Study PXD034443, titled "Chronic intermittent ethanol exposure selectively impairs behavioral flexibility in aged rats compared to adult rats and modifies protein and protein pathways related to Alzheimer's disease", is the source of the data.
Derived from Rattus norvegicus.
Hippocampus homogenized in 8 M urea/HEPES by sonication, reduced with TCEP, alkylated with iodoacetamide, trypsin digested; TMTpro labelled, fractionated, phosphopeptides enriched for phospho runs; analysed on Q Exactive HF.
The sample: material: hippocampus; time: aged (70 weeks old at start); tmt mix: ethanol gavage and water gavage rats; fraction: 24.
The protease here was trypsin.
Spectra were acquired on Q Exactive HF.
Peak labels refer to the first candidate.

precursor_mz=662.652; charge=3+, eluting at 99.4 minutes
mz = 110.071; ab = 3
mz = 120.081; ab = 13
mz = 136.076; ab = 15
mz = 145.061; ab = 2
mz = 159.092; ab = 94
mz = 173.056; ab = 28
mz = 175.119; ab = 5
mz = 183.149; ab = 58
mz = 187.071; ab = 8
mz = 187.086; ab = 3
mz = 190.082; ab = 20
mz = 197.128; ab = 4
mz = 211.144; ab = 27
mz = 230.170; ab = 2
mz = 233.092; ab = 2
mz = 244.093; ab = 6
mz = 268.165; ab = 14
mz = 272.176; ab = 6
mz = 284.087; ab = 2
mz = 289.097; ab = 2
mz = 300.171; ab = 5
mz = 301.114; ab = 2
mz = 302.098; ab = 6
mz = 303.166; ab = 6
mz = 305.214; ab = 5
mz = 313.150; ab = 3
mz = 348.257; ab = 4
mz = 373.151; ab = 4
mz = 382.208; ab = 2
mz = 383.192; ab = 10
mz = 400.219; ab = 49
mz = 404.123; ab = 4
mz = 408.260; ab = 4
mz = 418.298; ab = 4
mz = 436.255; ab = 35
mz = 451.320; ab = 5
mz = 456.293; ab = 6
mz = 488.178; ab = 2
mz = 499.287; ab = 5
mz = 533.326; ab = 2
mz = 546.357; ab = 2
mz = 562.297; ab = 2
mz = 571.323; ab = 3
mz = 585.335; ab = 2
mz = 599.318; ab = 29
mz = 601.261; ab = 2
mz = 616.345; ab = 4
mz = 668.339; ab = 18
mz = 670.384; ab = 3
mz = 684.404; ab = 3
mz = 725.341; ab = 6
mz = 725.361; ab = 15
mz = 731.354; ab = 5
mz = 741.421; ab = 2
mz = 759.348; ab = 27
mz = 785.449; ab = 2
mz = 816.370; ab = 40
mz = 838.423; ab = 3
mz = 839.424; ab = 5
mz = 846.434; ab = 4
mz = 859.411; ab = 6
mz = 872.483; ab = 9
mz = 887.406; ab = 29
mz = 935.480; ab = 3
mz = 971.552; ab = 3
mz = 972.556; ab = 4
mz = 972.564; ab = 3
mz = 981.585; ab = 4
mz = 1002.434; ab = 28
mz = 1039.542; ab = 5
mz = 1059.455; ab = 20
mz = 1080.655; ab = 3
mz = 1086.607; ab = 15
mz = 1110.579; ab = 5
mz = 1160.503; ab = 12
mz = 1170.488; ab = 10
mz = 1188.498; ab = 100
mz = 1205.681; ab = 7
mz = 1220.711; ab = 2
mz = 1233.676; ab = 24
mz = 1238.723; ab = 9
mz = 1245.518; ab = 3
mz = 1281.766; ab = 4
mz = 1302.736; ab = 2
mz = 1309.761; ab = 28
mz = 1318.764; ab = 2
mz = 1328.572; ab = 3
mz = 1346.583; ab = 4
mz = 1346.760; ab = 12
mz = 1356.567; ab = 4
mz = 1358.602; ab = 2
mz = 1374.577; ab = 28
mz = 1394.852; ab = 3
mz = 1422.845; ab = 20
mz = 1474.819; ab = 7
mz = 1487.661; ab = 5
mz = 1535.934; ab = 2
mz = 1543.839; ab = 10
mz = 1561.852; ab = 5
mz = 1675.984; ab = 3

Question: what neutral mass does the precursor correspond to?
The m/z less the proton mass (1.00728), all multiplied by 3, is 1984.934 Da.

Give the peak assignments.
mz,ion
190.082,y2
303.166,y3
400.219,y4
499.287,y5
436.255,b1
599.318,b2
759.348,b3
816.370,b4
887.406,b5
1002.434,b6
1059.455,b7
1188.498,b8
1374.577,b9
1487.661,b10
173.056,y2-NH3
382.208,y4-H2O
383.192,y4-NH3
1170.488,b8-H2O
1356.567,b9-H2O
408.260,a1
571.323,a2
731.354,a3
859.411,a5
1160.503,a8
1346.583,a9
183.149,internal-PI-CO
187.071,internal-AD
197.128,internal-VP
211.144,internal-PI
244.093,internal-GAD
268.165,internal-PIG
272.176,internal-WL-CO
284.087,internal-DGE-H2O
289.097,internal-C(cam)GA
300.171,internal-WL
301.114,internal-GADG
302.098,internal-DGE
373.151,internal-GEW
404.123,internal-C(cam)GAD
488.178,internal-DGEW
136.076,Imm-Y
159.092,Imm-W
305.214,whole tag

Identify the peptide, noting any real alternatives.
1) (tmtpro)-MYC(cam)GADGEWLVPIGN (99%)

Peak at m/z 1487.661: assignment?
It is b10 at m/z 1487.661: the first 10 residues (MYCGADGEWL), charge 1+.

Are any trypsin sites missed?
None present.